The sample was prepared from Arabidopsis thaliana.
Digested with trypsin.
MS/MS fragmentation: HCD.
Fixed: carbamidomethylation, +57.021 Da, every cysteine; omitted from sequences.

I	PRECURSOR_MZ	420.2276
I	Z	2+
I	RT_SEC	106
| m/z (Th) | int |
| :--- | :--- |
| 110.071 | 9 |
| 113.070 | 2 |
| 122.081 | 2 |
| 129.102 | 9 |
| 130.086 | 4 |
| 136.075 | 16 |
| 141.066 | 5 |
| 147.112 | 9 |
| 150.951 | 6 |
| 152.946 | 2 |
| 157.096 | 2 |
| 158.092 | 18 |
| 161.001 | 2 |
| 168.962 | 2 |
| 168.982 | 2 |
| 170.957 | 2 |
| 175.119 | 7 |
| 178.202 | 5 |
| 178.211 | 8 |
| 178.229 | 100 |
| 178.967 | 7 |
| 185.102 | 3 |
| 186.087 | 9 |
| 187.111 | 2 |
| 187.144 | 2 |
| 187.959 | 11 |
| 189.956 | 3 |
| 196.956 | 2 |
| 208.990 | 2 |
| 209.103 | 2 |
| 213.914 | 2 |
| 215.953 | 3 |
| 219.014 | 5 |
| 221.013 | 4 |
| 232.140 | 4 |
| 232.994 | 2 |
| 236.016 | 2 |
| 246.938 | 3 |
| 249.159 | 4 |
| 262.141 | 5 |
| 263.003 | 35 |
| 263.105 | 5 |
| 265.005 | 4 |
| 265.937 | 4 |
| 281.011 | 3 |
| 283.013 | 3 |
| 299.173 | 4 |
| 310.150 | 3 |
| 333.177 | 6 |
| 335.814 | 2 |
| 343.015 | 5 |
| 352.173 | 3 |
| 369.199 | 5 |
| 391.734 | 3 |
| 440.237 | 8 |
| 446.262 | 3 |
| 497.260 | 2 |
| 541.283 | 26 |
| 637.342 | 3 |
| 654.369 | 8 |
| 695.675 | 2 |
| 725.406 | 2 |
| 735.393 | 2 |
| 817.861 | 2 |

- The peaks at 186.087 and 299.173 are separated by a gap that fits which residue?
  Spacing 113.086 -> leucine or isoleucine (L/I), residue mass 113.084.

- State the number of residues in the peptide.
  8 residues long.

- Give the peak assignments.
  175.119: y1+ +R, 232.140: y2+ +G, 369.199: y3+ +H, 440.237: y4+ +A, 541.283: y5+ +T, 654.369: y6+ +I, 725.406: y7+ +A, 186.087: b2+ +NA, 299.173: b3+ +I, 352.173: y3-NH3+, 262.141: y5-H2O++, 637.342: y6-NH3+, 158.092: a2+, 310.150: internal TAH, 110.071: Imm-H

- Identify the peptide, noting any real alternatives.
  NAITAHGR
Confidence: firm

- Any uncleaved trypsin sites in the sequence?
  The peptide contains none.

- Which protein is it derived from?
  Probable pectinesterase/pectinesterase inhibitor 25 (PME25, Q94CB1), residues 480 to 487; it is shared, with other genes numbering 10.